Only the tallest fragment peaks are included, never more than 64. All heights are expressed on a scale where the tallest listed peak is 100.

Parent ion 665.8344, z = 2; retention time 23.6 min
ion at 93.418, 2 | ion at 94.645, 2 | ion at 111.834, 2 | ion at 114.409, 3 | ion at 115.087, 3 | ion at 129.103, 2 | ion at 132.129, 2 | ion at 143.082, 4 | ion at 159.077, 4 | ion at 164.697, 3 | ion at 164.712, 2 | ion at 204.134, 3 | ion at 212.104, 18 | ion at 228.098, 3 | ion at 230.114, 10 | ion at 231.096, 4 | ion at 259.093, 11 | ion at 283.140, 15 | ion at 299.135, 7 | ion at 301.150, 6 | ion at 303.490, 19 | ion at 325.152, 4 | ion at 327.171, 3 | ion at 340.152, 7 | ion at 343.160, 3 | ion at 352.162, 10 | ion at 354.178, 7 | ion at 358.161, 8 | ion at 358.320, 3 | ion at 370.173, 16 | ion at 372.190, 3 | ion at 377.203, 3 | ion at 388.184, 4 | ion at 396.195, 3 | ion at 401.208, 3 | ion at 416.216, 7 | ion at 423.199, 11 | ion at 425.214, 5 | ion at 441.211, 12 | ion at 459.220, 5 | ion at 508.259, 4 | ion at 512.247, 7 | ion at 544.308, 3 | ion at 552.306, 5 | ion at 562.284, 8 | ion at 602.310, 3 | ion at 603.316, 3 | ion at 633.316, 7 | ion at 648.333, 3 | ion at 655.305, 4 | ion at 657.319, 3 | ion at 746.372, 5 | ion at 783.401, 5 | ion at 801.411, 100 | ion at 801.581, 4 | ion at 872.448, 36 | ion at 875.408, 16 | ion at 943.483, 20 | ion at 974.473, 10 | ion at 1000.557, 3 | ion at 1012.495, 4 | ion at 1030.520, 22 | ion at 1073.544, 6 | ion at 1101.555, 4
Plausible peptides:
1. AASASAAPAAGGATEK - 0.99
Modified residues: none; Elemental formula: C54H91N17O22; Calculated monoisotopic mass: 1329.6525 Da; Matched intensity: 64%; Bond coverage: 9 of 15; From protein: Large ribosomal subunit protein uL10 (RpLP0, P19889); Protein positions: 278-293; Measured neutral mass: 1329.654 Da
Identified fragments: y3+ (377.20), y6+ (562.28), y7+ (633.32), y9+ (801.41), y9++ (401.21), y10+ (872.45), y11+ (943.48), y12+ (1030.52), y13+ (1101.56), b2+ (143.08), b3+ (230.11), b4+ (301.15), b5+ (388.18), b6+ (459.22), y1-H2O+ (129.10), y9-H2O+ (783.40), y12-H2O+ (1012.50), b3-H2O+ (212.10), b4-H2O+ (283.14), b5-H2O+ (370.17), b6-H2O+ (441.21), b7-H2O+ (512.25), a2+ (115.09), precursor-NH3++ (657.32), int AS (159.08), int TE (231.10), int PAAGG (354.18), int PAAGGA (425.21)

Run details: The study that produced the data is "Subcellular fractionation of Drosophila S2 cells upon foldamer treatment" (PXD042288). Sample species: Drosophila melanogaster. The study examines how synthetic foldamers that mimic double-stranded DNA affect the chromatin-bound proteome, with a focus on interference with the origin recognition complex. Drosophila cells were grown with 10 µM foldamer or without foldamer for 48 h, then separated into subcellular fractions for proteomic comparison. Conditions of this sample: material: cultured cells; medium: Schneider's Drosophila medium; time: 48 h. Cleavage enzyme: trypsin. Measured on Q Exactive HF (HCD).